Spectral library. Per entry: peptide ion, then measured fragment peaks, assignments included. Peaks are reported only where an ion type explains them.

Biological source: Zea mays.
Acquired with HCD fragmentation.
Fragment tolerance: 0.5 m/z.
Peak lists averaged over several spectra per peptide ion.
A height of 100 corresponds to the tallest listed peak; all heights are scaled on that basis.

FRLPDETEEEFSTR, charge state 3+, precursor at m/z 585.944
259.2 -- 17 "y2-17"
276.2 -- 15 "y2"
304.2 -- 18 "b2"
389.4 -- 7 "a3"
417.4 -- 17 "b3"
510.4 -- 88 "y4"
511.3 -- 15 "y4+i"
639.4 -- 76 "y5"
730.5 -- 15 "a6"
750.5 -- 22 "y6-18"
758.5 -- 63 "b6"
768.5 -- 100 "y6"
769.5 -- 21 "y6+i"
841.5 -- 38 "b7-18"
842.5 -- 11 "b7-18+i"
859.5 -- 30 "b7"
897.5 -- 40 "y7"
898.5 -- 9 "y7+i"
988.6 -- 35 "b8"
1089.6 -- 5 "a9"
1117.6 -- 16 "b9"
1118.6 -- 6 "b9+i"
1246.6 -- 10 "b10"
Confidence: near certain, 99%